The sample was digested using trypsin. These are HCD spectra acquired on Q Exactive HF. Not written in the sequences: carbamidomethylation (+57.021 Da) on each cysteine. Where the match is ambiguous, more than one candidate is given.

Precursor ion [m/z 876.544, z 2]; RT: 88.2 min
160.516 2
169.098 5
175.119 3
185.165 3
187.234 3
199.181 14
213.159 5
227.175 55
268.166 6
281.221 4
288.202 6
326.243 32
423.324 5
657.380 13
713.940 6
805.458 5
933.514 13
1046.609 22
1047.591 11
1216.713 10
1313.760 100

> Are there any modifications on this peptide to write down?
No.

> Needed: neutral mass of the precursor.
First m/z − 1.00728, then × 2: 1751.073 Da.

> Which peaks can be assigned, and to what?
175.119  y1
288.202  y2
805.458  y6
933.514  y7
1046.609  y8
1216.713  y10
1313.760  y11
657.380  y11++
227.175  b2
326.243  b3
199.181  a2
169.098  internal PA
185.165  internal LV-CO
213.159  internal LV
268.166  internal PAV

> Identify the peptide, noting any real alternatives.
LLVLPAVLQQFIELR
How sure: 99%

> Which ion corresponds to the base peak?
What appears at m/z 1313.760 is y11, namely the last 11 residues (PAVLQQFIELR), charge 1+.

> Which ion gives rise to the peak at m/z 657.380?
You are looking at y11++ at m/z 657.380, which corresponds to the last 11 residues (PAVLQQFIELR), charge 2+.

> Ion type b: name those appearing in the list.
b2 and b3.